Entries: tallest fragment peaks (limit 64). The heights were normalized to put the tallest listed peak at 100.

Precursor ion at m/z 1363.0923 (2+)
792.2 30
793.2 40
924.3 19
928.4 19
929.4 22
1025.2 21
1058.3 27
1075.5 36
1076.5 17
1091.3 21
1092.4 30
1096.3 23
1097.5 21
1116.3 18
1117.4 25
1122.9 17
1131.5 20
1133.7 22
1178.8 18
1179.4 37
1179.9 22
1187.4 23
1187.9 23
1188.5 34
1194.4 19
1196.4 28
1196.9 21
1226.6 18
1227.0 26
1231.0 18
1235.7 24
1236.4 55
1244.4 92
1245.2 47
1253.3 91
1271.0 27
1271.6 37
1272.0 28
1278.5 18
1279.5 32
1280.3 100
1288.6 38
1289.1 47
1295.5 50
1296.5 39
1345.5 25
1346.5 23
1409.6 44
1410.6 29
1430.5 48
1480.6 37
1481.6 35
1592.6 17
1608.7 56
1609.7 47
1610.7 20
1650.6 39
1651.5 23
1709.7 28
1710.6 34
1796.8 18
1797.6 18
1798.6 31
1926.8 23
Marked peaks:
y8	929.4
y10	1117.4
y13	1430.5
y15	1650.6
y16	1797.6
b8	928.4
b9	1075.5
b11	1295.5
b12	1409.6
b13	1480.6
b14	1608.7
b15	1709.7
b16	1796.8
b21^2	1196.4
b23^2	1288.6
b9-17	1058.3
b11-17	1278.5
b9 iso1	1076.5
b11 iso1	1296.5
b12 iso1	1410.6
b13 iso1	1481.6
b14 iso1	1609.7
y15 iso1	1651.5
b15 iso1	1710.6
Best hit: VLDKNEDNFGYNAQTSEYGDMIAM
Match probability: 99%
Modifications: none; Chemical formula: C116H173N29O43S2; Calculated monoisotopic mass: 2724.1683 Da; Precursor error: +0.6 ppm; Cleavages seen: 10 of 23; Precursor neutral mass: 2724.170 Da; Peptide ends: one end was not made by the enzyme

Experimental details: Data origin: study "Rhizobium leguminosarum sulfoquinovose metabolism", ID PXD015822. Taxon: Rhizobium cf. leguminosarum. Sample details: material: whole cell lysate; treatment: sulfoquinovose. Digest: trypsin. The measurements used LTQ Orbitrap Elite as the mass spectrometer and CID for fragmentation. Low-resolution MS/MS; allow 0.5 m/z on fragment masses.